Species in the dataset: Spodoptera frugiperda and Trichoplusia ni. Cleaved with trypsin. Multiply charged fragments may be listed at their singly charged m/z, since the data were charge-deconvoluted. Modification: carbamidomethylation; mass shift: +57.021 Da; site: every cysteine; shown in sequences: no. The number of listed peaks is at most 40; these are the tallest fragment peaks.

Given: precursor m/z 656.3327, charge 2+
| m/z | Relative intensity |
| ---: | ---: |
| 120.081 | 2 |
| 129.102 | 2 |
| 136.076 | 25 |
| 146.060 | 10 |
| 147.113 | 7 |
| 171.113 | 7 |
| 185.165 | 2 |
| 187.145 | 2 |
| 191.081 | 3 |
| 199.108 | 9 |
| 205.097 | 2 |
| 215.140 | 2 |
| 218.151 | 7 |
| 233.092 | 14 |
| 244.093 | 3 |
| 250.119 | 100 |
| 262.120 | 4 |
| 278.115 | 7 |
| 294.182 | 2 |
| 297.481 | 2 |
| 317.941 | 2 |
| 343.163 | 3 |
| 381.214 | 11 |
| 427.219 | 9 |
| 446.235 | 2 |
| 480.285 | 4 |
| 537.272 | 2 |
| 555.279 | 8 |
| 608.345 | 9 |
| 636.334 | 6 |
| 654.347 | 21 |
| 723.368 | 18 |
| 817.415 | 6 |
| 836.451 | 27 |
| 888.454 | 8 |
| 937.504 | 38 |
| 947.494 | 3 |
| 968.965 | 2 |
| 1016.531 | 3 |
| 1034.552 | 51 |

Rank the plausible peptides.
#1 NYPTLDQVYAK (prob. 99%)

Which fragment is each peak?
a(2) = 250.119 | y(9) = 1034.552 | y(8) = 937.504 | y(7) = 836.451 | immonium Y = 136.076 | internal PTLDQV = 654.347 | y(6) = 723.368 | y(3) = 381.214 | internal PT = 199.108 | internal PTLD = 427.219 | y(5) = 608.345 | internal PTLDQ = 555.279 | b(2) = 278.115 | y(2) = 218.151 | internal PT-28 = 171.113 | y(1) = 147.113 | y(4) = 480.285 | y(9)-18 = 1016.531 | internal DQV = 343.163 | internal DQ = 244.093 | y(1)-18 = 129.102 | internal TL-28 = 187.145 | internal TL = 215.140